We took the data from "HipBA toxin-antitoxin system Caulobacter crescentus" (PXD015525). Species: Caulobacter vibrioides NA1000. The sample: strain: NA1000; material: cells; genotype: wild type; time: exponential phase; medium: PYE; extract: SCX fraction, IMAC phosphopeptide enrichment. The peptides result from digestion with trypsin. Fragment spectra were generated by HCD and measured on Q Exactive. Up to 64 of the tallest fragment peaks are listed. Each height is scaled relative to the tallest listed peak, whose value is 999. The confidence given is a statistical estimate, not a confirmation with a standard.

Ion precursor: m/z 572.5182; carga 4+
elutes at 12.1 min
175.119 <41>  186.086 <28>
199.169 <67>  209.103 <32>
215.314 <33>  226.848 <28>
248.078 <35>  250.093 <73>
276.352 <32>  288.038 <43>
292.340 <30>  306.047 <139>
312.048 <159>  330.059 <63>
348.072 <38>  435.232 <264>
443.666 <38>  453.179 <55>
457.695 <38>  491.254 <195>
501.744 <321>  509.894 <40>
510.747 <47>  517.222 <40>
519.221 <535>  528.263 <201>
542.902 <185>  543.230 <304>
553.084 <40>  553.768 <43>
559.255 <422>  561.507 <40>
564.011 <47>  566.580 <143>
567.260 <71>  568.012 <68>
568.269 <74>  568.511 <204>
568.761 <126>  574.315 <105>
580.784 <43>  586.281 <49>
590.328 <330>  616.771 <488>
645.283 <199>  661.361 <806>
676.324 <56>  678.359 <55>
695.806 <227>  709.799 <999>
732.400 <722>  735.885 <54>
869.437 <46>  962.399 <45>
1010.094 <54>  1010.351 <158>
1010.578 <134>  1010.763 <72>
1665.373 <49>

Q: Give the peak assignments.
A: y1 +R (175.119), y4 +SQT (491.254), y5 +V (590.328), y6 +A (661.361), y7 +A (732.400), y8^2 +H (435.232), y10^2 +GE (528.263), b9^2 (501.744), b10^2 +D (559.255), b11^2 +D (616.771), b12^2 +G (645.283), b13^2 +E (709.799), b14^3 +H (519.221), b15^3 +A (542.902), b16^3 +A (566.580), b8-H2O (869.437), precursor-H2O^4 (568.012), int. HA (209.103)

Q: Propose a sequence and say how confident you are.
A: RMRGETGVDDDGEHAAVSQTR
Chance of being right: 99%
Not ruled out: n/a